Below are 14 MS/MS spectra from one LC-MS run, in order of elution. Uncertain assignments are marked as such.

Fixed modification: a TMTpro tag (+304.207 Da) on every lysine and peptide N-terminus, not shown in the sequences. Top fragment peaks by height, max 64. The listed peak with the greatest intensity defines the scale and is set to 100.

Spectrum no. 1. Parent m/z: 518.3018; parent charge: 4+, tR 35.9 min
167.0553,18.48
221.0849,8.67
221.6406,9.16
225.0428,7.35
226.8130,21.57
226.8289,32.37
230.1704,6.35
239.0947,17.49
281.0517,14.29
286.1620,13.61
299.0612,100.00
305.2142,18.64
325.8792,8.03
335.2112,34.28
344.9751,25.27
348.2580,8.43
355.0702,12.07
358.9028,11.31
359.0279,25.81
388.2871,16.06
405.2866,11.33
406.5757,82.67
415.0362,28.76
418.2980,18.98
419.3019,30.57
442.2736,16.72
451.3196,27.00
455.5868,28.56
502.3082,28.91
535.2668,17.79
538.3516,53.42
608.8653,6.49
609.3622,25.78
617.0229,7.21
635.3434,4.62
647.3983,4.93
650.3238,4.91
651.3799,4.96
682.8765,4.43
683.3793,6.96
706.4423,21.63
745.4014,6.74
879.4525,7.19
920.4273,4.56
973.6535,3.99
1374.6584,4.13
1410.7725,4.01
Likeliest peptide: HEKVDM(ox)PASK, near certain
Mods: oxidation on M6 | Chemical formula: C72[13C]21H155N17[15N]6O26S | Bond coverage: 7 of 9 | Protein match: Small ribosomal subunit protein uS8 (rpsH, Q6MJ26) | Residues: 19-28 | Species: Bdellovibrio bacteriovorus
Peak identities:
| m/z | ion |
|---|---|
| 221.6406 | b1^2 |
| 286.1620 | b2^2 |
| 305.2142 | intact tag |
| 335.2112 | b3^3 |
| 406.5757 | b5^3 |
| 442.2736 | b1 |
| 451.3196 | y1 |
| 455.5868 | b6^3 |
| 502.3082 | b3^2 |
| 538.3516 | y2 |
| 609.3622 | b5^2 |
| 682.8765 | b6^2 |
| 683.3793 | b6^2 M+1 |
| 706.4423 | y4 |

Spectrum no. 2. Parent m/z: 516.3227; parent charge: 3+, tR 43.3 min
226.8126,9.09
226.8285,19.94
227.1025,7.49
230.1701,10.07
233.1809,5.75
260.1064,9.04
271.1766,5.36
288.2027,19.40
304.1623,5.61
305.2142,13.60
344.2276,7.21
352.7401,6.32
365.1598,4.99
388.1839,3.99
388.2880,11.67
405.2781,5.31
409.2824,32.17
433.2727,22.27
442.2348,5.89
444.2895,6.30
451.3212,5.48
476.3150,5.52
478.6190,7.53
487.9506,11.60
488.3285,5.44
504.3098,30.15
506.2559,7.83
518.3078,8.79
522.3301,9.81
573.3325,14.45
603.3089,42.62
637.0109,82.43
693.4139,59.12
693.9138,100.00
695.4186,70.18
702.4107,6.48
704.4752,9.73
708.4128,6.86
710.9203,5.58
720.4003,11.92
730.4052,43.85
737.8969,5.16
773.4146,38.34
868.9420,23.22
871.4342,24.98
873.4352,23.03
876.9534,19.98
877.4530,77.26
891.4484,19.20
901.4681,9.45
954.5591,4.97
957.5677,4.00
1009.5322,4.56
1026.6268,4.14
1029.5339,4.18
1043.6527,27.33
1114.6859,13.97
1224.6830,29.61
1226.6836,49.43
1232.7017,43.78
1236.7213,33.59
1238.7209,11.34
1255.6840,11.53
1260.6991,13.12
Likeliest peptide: QAPEIPKR, very likely
Mods: only the fixed ones | Chemical formula: C57[13C]14H121N15[15N]4O18 | Bond coverage: 4 of 7 | Protein match: Predicted exonuclease of the beta-lactamase family (Bd2036, Q6MLH4) | Residues: 408-415 | Species: Bdellovibrio bacteriovorus
Peak identities:
| m/z | ion |
|---|---|
| 305.2142 | intact tag |
| 344.2276 | y3-NH3^2 |
| 352.7401 | y3^2 |
| 405.2781 | a1 |
| 409.2824 | y4^2 |
| 433.2727 | b1 |
| 476.3150 | a2 |
| 504.3098 | b2 |
| 522.3301 | y6^2 |
| 702.4107 | a4 |
| 704.4752 | y3 |
| 730.4052 | b4 |
| 1026.6268 | y6-NH3 |
| 1043.6527 | y6 |
| 1114.6859 | y7 |

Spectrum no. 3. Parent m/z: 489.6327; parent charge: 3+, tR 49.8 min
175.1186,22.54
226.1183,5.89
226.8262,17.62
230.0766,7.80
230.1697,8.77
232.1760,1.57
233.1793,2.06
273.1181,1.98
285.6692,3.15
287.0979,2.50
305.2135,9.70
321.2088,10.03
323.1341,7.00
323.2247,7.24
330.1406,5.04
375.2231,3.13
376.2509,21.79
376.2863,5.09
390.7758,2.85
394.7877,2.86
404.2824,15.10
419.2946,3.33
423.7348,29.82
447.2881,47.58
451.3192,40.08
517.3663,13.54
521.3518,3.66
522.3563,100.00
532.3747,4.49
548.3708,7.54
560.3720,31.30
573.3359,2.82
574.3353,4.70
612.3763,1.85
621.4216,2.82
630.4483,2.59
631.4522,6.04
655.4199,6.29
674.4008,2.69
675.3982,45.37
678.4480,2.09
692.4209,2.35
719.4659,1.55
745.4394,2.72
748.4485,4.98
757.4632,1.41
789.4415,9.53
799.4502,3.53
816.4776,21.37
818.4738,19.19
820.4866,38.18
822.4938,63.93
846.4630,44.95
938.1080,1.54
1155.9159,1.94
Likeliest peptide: AALDNGVAK, near certain
Mods: only the fixed ones | Chemical formula: C52[13C]14H113N13[15N]4O19 | Bond coverage: 8 of 8 | Protein match: Probable UDP-glucose 4-epimerase (Bd1678, Q6MMF5) | Residues: 109-117 | Species: Bdellovibrio bacteriovorus
Peak identities:
| m/z | ion |
|---|---|
| 230.0766 | int(DN) |
| 287.0979 | int(DNG) |
| 305.2135 | intact tag |
| 376.2509 | b1 |
| 419.2946 | a2 |
| 447.2881 | b2 |
| 451.3192 | y1 |
| 522.3563 | y2 |
| 532.3747 | a3 |
| 560.3720 | b3 |
| 621.4216 | y3 |
| 675.3982 | b4 |
| 678.4480 | y4 |
| 789.4415 | b5 |
| 818.4738 | a6 |
| 846.4630 | b6 |

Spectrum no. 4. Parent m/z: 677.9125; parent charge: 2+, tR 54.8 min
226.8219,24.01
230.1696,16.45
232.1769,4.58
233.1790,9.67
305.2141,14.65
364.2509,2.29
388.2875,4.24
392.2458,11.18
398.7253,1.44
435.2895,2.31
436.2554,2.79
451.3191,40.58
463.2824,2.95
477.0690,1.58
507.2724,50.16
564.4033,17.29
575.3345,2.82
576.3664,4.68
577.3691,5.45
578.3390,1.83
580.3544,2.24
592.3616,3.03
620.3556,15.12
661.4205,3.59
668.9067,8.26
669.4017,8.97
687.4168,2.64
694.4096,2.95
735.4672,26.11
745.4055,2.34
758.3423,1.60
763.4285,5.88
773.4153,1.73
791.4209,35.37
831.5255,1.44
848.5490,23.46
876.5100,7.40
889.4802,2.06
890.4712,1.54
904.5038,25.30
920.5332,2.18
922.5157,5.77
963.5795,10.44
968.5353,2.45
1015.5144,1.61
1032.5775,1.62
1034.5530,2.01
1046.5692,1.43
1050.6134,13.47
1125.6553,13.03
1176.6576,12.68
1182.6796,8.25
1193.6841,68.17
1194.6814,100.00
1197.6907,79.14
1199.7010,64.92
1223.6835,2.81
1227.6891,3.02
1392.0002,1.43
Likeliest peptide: SDLGNLK, near certain
Mods: only the fixed ones | Chemical formula: C47[13C]14H105N11[15N]4O18 | Bond coverage: 5 of 6 | Protein match: Prolyl oligopeptidase family protein (Bd3466, Q6MHS4) | Residues: 304-310 | Species: Bdellovibrio bacteriovorus
Peak identities:
| m/z | ion |
|---|---|
| 305.2141 | intact tag |
| 364.2509 | a1 |
| 392.2458 | b1 |
| 451.3191 | y1 |
| 507.2724 | b2 |
| 564.4033 | y2 |
| 592.3616 | a3 |
| 620.3556 | b3 |
| 661.4205 | y3-NH3 |
| 668.9067 | prec-H2O^2 |
| 669.4017 | prec-NH3^2 |
| 735.4672 | y4 |
| 763.4285 | a5 |
| 773.4153 | b5-H2O |
| 791.4209 | b5 |
| 831.5255 | y5-NH3 |
| 848.5490 | y5 |
| 876.5100 | a6 |
| 904.5038 | b6 |
| 963.5795 | y6 |

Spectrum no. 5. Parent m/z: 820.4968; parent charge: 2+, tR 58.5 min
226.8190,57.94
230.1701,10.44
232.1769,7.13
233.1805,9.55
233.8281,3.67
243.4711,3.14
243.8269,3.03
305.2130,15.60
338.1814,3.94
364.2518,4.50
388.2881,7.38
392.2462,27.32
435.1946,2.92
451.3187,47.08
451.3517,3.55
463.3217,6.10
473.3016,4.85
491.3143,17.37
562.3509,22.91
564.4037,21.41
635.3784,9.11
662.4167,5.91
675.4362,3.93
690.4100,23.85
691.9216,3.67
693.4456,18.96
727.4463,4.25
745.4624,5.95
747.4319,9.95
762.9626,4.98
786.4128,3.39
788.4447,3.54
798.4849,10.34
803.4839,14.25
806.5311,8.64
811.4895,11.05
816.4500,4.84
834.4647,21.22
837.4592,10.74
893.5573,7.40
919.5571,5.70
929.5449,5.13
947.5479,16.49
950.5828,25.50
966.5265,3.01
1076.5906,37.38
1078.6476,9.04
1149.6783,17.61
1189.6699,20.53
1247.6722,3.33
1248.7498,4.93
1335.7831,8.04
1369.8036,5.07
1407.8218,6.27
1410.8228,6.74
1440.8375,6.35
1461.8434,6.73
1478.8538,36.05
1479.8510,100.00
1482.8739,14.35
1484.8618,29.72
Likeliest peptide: SVAQGSIEIK, near certain
Mods: only the fixed ones | Chemical formula: C60[13C]14H128N14[15N]4O22 | Bond coverage: 9 of 9 | Protein match: Adenylate cyclase (cyaA, Q6MNW4) | Residues: 145-154 | Species: Bdellovibrio bacteriovorus
Peak identities:
| m/z | ion |
|---|---|
| 305.2130 | intact tag |
| 364.2518 | a1 |
| 392.2462 | b1 |
| 451.3187 | y1 |
| 463.3217 | a2 |
| 473.3016 | b2-H2O |
| 491.3143 | b2 |
| 562.3509 | b3 |
| 564.4037 | y2 |
| 662.4167 | a4 |
| 675.4362 | y3-H2O |
| 690.4100 | b4 |
| 693.4456 | y3 |
| 747.4319 | b5 |
| 806.5311 | y4 |
| 811.4895 | prec-H2O^2 |
| 816.4500 | b6-H2O |
| 834.4647 | b6 |
| 893.5573 | y5 |
| 919.5571 | a7 |
| 929.5449 | b7-H2O |
| 947.5479 | b7 |
| 950.5828 | y6 |
| 1076.5906 | b8 |
| 1078.6476 | y7 |
| 1149.6783 | y8 |
| 1189.6699 | b9 |
| 1248.7498 | y9 |

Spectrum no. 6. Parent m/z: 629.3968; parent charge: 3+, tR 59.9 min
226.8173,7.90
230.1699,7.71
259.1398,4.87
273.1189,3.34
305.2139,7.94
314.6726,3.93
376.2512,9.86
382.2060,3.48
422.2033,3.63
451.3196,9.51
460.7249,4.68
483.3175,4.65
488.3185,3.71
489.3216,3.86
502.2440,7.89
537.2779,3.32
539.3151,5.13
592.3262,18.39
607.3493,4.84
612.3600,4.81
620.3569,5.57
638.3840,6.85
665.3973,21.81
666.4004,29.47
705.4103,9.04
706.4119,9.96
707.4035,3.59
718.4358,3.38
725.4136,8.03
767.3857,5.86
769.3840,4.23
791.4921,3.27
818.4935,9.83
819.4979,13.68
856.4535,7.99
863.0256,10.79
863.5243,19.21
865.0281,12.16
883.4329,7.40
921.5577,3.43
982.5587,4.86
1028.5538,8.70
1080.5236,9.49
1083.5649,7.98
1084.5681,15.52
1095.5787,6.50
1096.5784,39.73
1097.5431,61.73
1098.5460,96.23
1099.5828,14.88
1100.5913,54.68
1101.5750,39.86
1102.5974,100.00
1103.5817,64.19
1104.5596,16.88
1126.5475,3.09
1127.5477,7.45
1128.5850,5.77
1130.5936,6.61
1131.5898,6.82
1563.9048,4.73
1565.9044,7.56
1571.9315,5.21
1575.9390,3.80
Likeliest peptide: LKDEEVLK, toss-up; alternatively LKDEEVIK, toss-up
Peak identities (first sequence):
| m/z | ion |
|---|---|
| 305.2139 | intact tag |
| 451.3196 | y1 |
| 483.3175 | b3^2 |
| 612.3600 | b5^2 |
| 718.4358 | b7^2 |
| 921.5577 | y5 |
Probably mixed in: AYVSMIDR (2+), giving b2 539.3151, b3 638.3840, b4 725.4136, b5 856.4535, y7 883.4329, b7 1084.5681

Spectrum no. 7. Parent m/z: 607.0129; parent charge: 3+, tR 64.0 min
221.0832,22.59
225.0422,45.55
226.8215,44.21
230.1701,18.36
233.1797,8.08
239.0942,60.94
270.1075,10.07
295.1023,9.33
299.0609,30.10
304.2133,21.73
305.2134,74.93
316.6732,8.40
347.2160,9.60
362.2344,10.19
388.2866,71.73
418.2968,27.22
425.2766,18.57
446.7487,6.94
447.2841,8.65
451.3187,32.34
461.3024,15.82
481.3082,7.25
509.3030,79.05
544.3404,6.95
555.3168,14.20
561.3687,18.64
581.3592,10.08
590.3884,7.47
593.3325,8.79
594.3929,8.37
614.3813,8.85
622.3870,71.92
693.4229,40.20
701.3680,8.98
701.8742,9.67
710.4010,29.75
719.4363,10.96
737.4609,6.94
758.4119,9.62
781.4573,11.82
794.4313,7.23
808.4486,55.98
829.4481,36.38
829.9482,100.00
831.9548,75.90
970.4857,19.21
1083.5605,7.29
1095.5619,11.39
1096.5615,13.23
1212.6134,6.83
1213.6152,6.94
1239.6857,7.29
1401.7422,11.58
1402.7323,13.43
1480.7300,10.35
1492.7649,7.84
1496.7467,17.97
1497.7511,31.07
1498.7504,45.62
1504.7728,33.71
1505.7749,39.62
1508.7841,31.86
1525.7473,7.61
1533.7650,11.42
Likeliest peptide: LYEMEIEKR, very likely
Mods: only the fixed ones | Chemical formula: C69[13C]14H137N15[15N]4O23S | Bond coverage: 6 of 8 | Protein match: Peptide chain release factor 2 (prfB, Q6MMY2) | Residues: 243-251 | Species: Bdellovibrio bacteriovorus
Peak identities:
| m/z | ion |
|---|---|
| 304.2133 | y2^2 |
| 305.2134 | intact tag |
| 418.2968 | b1 |
| 425.2766 | y4^2 |
| 555.3168 | y6^2 |
| 581.3592 | b2 |
| 590.3884 | y2-NH3 |
| 701.3680 | y8^2 |
| 701.8742 | y8^2 M+1 |
| 710.4010 | b3 |
| 719.4363 | y3-NH3 |
| 970.4857 | b5 |
| 1083.5605 | b6 |
| 1212.6134 | b7 |
| 1213.6152 | b7 M+1 |
| 1401.7422 | y8 |

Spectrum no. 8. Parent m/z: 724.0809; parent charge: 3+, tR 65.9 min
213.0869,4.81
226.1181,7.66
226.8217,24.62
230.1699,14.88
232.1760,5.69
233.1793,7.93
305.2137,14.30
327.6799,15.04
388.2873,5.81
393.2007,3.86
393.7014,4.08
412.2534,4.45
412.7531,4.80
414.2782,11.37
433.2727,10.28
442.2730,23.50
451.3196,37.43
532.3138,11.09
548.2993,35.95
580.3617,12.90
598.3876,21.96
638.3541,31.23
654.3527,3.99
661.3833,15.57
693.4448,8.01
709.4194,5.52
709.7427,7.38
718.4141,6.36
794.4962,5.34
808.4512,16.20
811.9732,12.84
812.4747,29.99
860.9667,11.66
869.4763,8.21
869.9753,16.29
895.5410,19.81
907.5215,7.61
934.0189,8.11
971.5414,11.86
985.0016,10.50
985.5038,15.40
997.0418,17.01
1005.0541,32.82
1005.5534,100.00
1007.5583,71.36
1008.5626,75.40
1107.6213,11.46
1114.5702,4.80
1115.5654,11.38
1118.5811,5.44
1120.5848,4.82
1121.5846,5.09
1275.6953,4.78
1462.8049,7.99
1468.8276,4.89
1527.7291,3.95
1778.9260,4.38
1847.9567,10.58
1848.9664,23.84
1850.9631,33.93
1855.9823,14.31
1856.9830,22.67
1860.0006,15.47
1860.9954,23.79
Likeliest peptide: QDIFVRPDTTLEK, near certain
Mods: only the fixed ones | Chemical formula: C85[13C]14H162N20[15N]4O29 | Bond coverage: 11 of 12 | Protein match: Acetyl-CoA acyltransferase (Bd2070, Q6MLE2) | Residues: 229-241 | Species: Bdellovibrio bacteriovorus
Peak identities:
| m/z | ion |
|---|---|
| 305.2137 | intact tag |
| 433.2727 | b1 |
| 451.3196 | y1 |
| 532.3138 | b6^2 |
| 548.2993 | b2 |
| 580.3617 | y2 |
| 638.3541 | b8^2 |
| 661.3833 | b3 |
| 693.4448 | y3 |
| 718.4141 | prec-NH3^3 |
| 794.4962 | y4 |
| 808.4512 | b4 |
| 811.9732 | y11^2 |
| 860.9667 | y12-NH3^2 |
| 895.5410 | y5 |
| 907.5215 | b5 |
| 1107.6213 | y7 |
| 1275.6953 | b8 |

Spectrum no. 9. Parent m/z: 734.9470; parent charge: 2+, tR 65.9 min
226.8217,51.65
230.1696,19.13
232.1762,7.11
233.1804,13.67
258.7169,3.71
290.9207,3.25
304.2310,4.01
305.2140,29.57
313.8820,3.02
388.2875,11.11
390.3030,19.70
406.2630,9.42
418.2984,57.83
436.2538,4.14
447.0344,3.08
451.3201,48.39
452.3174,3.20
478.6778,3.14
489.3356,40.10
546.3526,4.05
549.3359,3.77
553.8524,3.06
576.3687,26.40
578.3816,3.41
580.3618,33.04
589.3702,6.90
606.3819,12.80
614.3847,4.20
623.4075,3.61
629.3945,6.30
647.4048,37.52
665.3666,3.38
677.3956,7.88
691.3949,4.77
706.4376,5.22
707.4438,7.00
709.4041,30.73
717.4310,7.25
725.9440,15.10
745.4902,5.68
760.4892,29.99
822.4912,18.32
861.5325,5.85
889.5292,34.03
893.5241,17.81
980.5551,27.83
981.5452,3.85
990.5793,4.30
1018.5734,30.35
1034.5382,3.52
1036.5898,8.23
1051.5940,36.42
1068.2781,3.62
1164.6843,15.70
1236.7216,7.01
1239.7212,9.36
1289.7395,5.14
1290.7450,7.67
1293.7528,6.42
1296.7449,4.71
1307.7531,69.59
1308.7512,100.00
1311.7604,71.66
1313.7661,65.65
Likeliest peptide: LASALEEK, near certain
Mods: only the fixed ones | Chemical formula: C53[13C]14H115N11[15N]4O20 | Bond coverage: 7 of 7 | Protein match: 2-hydroxymuconic semialdehyde dehydrogenase (Bd0581, Q6MQ98) | Residues: 71-78 | Species: Bdellovibrio bacteriovorus
Peak identities:
| m/z | ion |
|---|---|
| 305.2140 | intact tag |
| 390.3030 | a1 |
| 418.2984 | b1 |
| 451.3201 | y1 |
| 489.3356 | b2 |
| 576.3687 | b3 |
| 580.3618 | y2 |
| 629.3945 | b4-H2O |
| 647.4048 | b4 |
| 691.3949 | y3-H2O |
| 709.4041 | y3 |
| 725.9440 | prec-H2O^2 |
| 760.4892 | b5 |
| 822.4912 | y4 |
| 861.5325 | a6 |
| 889.5292 | b6 |
| 893.5241 | y5 |
| 980.5551 | y6 |
| 990.5793 | a7 |
| 1018.5734 | b7 |
| 1051.5940 | y7 |

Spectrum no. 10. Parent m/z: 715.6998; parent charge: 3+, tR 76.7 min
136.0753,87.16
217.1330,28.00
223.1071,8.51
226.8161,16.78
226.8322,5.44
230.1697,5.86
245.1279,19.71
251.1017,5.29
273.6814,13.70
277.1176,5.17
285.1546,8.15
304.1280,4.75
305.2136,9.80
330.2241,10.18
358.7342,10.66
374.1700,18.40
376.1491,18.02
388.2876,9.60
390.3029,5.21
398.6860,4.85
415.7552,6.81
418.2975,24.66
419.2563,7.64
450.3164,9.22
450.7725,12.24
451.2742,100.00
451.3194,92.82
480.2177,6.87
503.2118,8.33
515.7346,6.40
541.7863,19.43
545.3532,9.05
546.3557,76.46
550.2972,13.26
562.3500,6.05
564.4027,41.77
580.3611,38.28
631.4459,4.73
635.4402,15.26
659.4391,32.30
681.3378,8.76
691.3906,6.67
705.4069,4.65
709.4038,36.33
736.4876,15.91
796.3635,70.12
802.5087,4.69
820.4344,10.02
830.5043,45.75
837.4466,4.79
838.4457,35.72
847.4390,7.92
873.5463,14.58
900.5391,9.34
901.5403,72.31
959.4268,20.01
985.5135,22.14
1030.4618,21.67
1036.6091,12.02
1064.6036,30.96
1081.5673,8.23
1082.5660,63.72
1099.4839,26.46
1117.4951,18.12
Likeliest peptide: NMMDYASYETALK, near certain
Mods: only the fixed ones | Chemical formula: C82[13C]14H151N17[15N]4O29S2 | Bond coverage: 11 of 12 | Protein match: Uncharacterized protein (Bd3748, Q6MH17) | Residues: 238-250 | Species: Bdellovibrio bacteriovorus
Peak identities:
| m/z | ion |
|---|---|
| 136.0753 | immonium Y |
| 305.2136 | intact tag |
| 419.2563 | b1 |
| 451.3194 | y1 |
| 550.2972 | b2 |
| 564.4027 | y2 |
| 635.4402 | y3 |
| 681.3378 | b3 |
| 736.4876 | y4 |
| 796.3635 | b4 |
| 959.4268 | b5 |
| 1030.4618 | b6 |
| 1099.4839 | b7-H2O |
| 1117.4951 | b7 |
Probably mixed in: IQIGNAYPFEEEK (3+), giving b2 546.3557, y2 580.3611, b3 659.4391, y3 709.4038, b5 830.5043, y4 838.4457, b6 901.5403, y5 985.5135, b7 1064.6036, y6 1082.5660

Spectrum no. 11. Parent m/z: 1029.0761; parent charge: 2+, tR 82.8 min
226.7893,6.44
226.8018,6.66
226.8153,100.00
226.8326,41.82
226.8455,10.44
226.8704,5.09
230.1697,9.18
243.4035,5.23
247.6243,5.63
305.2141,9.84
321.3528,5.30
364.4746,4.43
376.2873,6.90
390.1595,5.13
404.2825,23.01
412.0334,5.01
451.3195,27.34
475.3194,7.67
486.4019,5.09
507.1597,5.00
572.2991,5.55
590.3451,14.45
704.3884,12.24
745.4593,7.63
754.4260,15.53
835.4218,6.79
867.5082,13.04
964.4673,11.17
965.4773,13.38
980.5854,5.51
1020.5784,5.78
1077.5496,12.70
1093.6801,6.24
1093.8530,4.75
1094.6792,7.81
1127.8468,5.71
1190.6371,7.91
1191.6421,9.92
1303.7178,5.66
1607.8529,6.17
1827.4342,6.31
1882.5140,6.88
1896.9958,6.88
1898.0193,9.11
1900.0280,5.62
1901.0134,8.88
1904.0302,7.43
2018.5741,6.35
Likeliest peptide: VADNMELILSTDK, near certain
Mods: only the fixed ones | Chemical formula: C77[13C]14H155N17[15N]4O29S | Bond coverage: 10 of 12 | Protein match: DNA gyrase subunit A (gyrA, Q6MRR7) | Residues: 758-770 | Species: Bdellovibrio bacteriovorus
Peak identities:
| m/z | ion |
|---|---|
| 305.2141 | intact tag |
| 376.2873 | a1 |
| 404.2825 | b1 |
| 451.3195 | y1 |
| 475.3194 | b2 |
| 590.3451 | b3 |
| 704.3884 | b4 |
| 754.4260 | y4 |
| 835.4218 | b5 |
| 867.5082 | y5 |
| 964.4673 | b6 |
| 965.4773 | b6 M+1 |
| 980.5854 | y6 |
| 1077.5496 | b7 |
| 1093.6801 | y7 |
| 1094.6792 | y7 M+1 |
| 1190.6371 | b8 |
| 1191.6421 | b8 M+1 |
| 1303.7178 | b9 |

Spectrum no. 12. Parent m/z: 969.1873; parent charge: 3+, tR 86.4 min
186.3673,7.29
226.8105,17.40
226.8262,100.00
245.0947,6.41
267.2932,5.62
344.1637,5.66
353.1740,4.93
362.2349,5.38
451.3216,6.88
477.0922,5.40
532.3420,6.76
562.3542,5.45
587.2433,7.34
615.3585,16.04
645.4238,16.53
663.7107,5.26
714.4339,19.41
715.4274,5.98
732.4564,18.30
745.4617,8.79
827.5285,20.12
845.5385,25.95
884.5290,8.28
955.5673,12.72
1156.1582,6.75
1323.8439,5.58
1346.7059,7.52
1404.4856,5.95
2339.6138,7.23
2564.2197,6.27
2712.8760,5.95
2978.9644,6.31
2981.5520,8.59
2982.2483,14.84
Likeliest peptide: QVISLPM(ox)VNEQFDEAGLVAQLQR, very likely
Mods: oxidation on M7 | Chemical formula: C121[13C]7H210N32[15N]2O40S | Bond coverage: 8 of 22 | Protein match: TolR protein (tolR, Q6MPL3) | Residues: 89-111 | Species: Bdellovibrio bacteriovorus
Peak identities:
| m/z | ion |
|---|---|
| 344.1637 | int(PM(ox)V) |
| 532.3420 | b2 |
| 615.3585 | y5 |
| 645.4238 | b3 |
| 715.4274 | b4-NH3 |
| 732.4564 | b4 |
| 827.5285 | b5-H2O |
| 845.5385 | b5 |
| 884.5290 | y8 |
| 955.5673 | y9 |
| 1346.7059 | y12 |

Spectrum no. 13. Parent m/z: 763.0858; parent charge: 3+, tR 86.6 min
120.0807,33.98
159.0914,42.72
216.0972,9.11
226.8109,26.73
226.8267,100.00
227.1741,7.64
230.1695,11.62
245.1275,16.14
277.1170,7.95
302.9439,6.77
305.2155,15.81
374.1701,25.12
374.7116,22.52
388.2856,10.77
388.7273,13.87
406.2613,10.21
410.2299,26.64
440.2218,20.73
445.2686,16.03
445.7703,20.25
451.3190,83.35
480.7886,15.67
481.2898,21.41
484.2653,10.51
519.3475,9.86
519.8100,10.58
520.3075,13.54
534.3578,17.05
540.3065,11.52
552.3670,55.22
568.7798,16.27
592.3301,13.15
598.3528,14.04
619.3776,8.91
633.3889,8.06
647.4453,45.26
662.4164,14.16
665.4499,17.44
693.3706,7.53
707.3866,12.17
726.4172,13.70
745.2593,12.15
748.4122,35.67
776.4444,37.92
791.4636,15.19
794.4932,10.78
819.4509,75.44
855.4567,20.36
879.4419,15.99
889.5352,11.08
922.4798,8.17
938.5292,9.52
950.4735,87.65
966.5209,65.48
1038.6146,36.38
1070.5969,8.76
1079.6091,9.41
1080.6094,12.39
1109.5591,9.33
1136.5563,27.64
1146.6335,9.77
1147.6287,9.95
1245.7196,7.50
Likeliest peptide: SEATEGAWIPFEITK, near certain
Mods: only the fixed ones | Chemical formula: C93[13C]14H165N19[15N]4O31 | Bond coverage: 10 of 14 | Protein match: Uncharacterized protein (Bd0090, Q6MRI9) | Residues: 135-149 | Species: Bdellovibrio bacteriovorus
Peak identities:
| m/z | ion |
|---|---|
| 120.0807 | immonium F |
| 159.0914 | immonium W |
| 305.2155 | intact tag |
| 374.1701 | int(PFE) |
| 451.3190 | y1 |
| 519.8100 | y6^2 |
| 520.3075 | y6^2 M+1 |
| 534.3578 | y2-H2O |
| 552.3670 | y2 |
| 592.3301 | b3 |
| 647.4453 | y3-H2O |
| 665.4499 | y3 |
| 693.3706 | b4 |
| 794.4932 | y4 |
| 879.4419 | b6 |
| 922.4798 | a7 |
| 950.4735 | b7 |
| 1038.6146 | y6 |
| 1136.5563 | b8 |

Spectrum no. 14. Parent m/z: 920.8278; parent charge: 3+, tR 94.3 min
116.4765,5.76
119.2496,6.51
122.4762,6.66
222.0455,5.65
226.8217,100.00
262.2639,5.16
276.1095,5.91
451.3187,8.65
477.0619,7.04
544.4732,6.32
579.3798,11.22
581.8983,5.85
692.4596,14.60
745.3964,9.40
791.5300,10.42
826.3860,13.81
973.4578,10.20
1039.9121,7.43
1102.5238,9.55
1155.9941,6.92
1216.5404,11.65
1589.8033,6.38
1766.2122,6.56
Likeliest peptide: ENDYFQDLAQDINVVLQK, very likely
Mods: only the fixed ones | Chemical formula: C111[13C]14H196N26[15N]4O39 | Bond coverage: 7 of 17 | Protein match: HAMP domain-containing protein (Bd2998, Q6MIZ6) | Residues: 125-142 | Species: Bdellovibrio bacteriovorus
Peak identities:
| m/z | ion |
|---|---|
| 451.3187 | y1 |
| 579.3798 | y2 |
| 692.4596 | y3 |
| 791.5300 | y4 |
| 826.3860 | b4 |
| 973.4578 | b5 |
| 1216.5404 | b7 |

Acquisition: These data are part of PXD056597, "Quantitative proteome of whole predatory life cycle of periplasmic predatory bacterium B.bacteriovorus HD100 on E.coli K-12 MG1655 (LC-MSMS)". Taxonomy: Bdellovibrio bacteriovorus HD100. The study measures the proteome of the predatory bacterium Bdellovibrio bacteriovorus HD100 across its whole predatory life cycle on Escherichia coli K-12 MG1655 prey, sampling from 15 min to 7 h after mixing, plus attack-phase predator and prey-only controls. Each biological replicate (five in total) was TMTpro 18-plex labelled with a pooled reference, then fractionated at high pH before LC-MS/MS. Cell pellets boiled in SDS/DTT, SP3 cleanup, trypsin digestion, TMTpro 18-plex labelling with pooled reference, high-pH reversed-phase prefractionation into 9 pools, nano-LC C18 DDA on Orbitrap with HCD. Conditions of this sample: strain: HD100 and K-12 MG1655; material: cell pellet; genotype: wild type; medium: Ca/HEPES buffer. The protease here was trypsin. Data were collected on Orbitrap Fusion Lumos.